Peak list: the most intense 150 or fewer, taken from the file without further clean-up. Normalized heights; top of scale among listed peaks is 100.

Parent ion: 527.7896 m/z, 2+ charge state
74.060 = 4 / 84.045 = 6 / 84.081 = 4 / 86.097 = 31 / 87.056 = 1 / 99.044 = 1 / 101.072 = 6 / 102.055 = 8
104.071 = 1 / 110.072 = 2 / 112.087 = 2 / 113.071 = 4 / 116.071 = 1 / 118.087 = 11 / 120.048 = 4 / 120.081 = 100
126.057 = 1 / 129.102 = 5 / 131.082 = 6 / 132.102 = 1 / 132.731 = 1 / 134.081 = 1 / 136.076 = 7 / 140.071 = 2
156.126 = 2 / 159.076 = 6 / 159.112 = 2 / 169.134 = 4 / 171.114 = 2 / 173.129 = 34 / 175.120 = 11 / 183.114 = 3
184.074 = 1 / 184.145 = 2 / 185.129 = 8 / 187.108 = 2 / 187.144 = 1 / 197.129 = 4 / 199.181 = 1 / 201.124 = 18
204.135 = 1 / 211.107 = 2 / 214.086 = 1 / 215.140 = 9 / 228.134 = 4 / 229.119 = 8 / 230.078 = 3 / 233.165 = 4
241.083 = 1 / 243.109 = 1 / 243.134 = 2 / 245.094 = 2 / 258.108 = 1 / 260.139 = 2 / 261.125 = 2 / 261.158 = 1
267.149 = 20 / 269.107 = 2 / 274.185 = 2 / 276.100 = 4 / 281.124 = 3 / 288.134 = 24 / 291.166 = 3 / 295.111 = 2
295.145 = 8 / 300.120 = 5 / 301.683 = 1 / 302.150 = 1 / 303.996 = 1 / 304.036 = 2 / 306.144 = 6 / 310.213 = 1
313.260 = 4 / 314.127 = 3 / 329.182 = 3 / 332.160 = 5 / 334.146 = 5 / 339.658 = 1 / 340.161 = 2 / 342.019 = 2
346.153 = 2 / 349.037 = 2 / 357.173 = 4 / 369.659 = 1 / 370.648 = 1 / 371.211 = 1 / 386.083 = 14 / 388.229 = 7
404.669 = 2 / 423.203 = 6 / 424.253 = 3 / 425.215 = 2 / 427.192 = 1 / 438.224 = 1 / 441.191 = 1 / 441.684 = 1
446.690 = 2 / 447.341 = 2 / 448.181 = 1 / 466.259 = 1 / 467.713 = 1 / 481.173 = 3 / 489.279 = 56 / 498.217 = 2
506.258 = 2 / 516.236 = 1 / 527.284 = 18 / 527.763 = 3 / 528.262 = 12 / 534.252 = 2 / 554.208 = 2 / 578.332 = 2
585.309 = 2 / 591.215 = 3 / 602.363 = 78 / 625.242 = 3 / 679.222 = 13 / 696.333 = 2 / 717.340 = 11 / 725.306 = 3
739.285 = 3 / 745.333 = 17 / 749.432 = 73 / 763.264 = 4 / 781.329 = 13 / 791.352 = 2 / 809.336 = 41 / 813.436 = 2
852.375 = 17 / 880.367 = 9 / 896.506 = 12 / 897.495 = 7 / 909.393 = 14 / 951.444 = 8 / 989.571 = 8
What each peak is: 74.06 immonium T; 86.10 immonium L/I; 87.06 immonium N; 112.09 immonium R-NH3; 120.08 immonium F; 131.08 a2; 159.08 b2; 175.12 y1; 187.14 int. IT-CO; 197.13 int. IT-H2O; 215.14 int. IT; 267.15 int. FF-CO; 274.19 y2; 288.13 b3-H2O; 295.15 int. FF; 301.68 y5++; 306.14 b3; 329.18 int. ITN; 371.21 y3-NH3; 388.23 y3; 489.28 y4; 602.36 y5; 749.43 y6; 896.51 y7
Rank 1: GTFFITNVR
Reliability: 99%
Alternatives: nothing close
Monoisotopic mass: 1053.5607 Da
Mass error: +3.7 ppm
Explained intensity: 48%
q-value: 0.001
Protein's organism: Homo sapiens
Precursor neutral mass: 1053.565 Da
Order not fixed by the main ion series: G1-T2

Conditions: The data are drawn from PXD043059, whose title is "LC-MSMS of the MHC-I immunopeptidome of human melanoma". Species: Homo sapiens. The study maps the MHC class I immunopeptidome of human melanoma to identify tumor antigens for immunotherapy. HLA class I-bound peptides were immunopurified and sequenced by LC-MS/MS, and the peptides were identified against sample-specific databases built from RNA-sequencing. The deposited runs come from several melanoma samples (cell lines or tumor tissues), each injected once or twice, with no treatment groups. The spectra come from peptides that were not subjected to protease digestion. Data were collected on orbitrap.